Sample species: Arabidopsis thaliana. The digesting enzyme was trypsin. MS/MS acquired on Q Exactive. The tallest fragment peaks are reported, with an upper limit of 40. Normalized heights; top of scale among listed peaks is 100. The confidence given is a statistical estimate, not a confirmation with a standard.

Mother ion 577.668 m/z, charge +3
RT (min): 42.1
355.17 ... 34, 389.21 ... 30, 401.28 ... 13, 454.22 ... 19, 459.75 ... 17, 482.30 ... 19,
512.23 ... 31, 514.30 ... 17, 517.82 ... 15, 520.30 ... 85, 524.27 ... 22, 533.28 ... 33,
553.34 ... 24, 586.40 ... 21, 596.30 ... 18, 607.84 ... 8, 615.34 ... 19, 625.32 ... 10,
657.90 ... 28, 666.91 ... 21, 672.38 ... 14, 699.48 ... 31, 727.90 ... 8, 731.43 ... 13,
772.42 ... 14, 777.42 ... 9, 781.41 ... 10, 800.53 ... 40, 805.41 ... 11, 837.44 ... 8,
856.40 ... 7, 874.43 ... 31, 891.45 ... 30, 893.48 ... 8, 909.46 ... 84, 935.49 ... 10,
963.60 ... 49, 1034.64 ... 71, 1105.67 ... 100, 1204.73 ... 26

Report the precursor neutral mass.
1729.982 Da. Working: subtract the proton mass 1.00728 from the m/z, then multiply by 3.

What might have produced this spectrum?
ATPEQVAAYTLK[Carbamidomethyl]LLR (prob. 90%)

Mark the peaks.
y3 +LLR	401.28
y4 +K[Carbamidomethyl]	586.40
y5 +L	699.48
y6 +T	800.53
y7 +Y	963.60
y7^2+	482.30
y8 +A	1034.64
y8^2+	517.82
y9 +A	1105.67
y9^2+	553.34
y10 +V	1204.73
y11^2+ +Q	666.91
y12^2+ +E	731.43
y13^3+ +P	520.30
y11-H2O^2+	657.90
int PEQVAA	596.30